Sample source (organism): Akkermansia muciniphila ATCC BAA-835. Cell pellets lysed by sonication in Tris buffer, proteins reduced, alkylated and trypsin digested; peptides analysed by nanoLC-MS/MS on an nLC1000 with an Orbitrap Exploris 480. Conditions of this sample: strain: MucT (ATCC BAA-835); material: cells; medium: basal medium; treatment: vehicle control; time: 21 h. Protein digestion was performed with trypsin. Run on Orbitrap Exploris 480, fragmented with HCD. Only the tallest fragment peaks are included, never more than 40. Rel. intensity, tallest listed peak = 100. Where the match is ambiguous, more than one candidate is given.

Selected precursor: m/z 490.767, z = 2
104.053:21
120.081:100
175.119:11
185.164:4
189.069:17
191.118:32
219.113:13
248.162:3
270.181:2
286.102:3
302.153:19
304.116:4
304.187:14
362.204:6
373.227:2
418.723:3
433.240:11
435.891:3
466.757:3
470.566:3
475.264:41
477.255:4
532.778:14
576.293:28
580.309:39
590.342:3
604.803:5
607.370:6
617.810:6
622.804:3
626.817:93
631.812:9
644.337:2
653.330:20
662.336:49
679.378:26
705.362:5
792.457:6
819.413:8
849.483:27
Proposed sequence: MGLVFANTK
Certainty: firm, 99%
PTMs: none
Calculated mass: 979.5161 Da
Intensity explained: 48%
Bond coverage: 7 of 8
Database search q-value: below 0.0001
Organism: Akkermansia muciniphila
Order not shown by the fragments: T8-K9
Fragment ions:
104.053:21 imm(M)
120.081:100 imm(F)
175.119:11 none
185.164:4 none
189.069:17 b2+
191.118:32 internal-FA-CO
219.113:13 internal-FA
248.162:3 y2+
270.181:2 internal-GLV
286.102:3 none
302.153:19 b3+
304.116:4 none
304.187:14 none
362.204:6 y3+
373.227:2 none
418.723:3 none
433.240:11 y4+
435.891:3 none
466.757:3 none
470.566:3 none
475.264:41 none
477.255:4 none
532.778:14 none
576.293:28 none
580.309:39 y5+
590.342:3 none
604.803:5 none
607.370:6 none
617.810:6 none
622.804:3 none
626.817:93 none
631.812:9 none
644.337:2 none
653.330:20 none
662.336:49 none
679.378:26 y6+
705.362:5 none
792.457:6 y7+
819.413:8 none
849.483:27 y8+